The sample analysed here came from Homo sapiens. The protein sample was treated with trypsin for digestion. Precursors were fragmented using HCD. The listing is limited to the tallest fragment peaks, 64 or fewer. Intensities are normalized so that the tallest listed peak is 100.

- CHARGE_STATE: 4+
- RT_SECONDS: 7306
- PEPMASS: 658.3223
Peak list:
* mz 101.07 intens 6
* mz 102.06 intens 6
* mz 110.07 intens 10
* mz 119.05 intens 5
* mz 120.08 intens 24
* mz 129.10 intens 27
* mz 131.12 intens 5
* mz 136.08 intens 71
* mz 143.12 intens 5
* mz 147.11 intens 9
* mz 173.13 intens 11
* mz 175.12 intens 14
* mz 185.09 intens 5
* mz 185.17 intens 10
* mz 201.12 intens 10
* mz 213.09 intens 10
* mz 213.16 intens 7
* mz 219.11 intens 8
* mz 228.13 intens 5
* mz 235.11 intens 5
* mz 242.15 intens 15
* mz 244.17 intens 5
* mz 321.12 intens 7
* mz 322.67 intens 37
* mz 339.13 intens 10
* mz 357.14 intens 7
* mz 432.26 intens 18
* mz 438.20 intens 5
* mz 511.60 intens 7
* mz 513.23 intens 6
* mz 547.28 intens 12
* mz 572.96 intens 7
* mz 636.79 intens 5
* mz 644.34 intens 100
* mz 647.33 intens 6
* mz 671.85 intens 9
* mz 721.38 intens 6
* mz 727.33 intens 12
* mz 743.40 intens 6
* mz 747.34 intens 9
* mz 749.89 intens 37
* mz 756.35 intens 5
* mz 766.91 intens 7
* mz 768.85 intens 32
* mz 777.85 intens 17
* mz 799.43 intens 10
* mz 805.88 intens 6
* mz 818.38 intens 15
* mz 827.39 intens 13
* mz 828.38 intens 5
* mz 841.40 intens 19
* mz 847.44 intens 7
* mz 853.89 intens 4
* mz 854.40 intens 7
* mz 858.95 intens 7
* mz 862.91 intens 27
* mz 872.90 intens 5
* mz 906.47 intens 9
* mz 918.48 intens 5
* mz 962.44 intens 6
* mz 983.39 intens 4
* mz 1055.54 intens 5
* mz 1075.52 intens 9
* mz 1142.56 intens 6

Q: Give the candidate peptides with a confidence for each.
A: (+43.01)-KTHIQDNHDGTYTVAYVPDVTGR
ID confidence: 0.99

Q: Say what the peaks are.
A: {"y1": 175.12, "y4": 432.26, "y5": 547.28, "y6": 644.34, "y6++": 322.67, "y7": 743.40, "y8": 906.47, "b12++": 727.33, "b13++": 777.85, "b14++": 827.39, "b15++": 862.91, "b11-H2O++": 636.79, "b13-H2O++": 768.85, "b14-H2O++": 818.38, "b15-H2O++": 853.89, "internal TV-CO": 173.13, "internal PD-CO": 185.09, "internal TV": 201.12, "internal PD": 213.09, "internal AY": 235.11, "internal IQ": 242.15, "Q immonium": 101.07, "H immonium": 110.07, "Y immonium": 136.08, "b15-H2O++ isotope": 854.40}

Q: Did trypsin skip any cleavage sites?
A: Yes, 1; the enzyme did not cut after K1.

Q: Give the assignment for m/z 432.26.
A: m/z 432.26, ion y4, the last 4 residues (VTGR), charge 1+.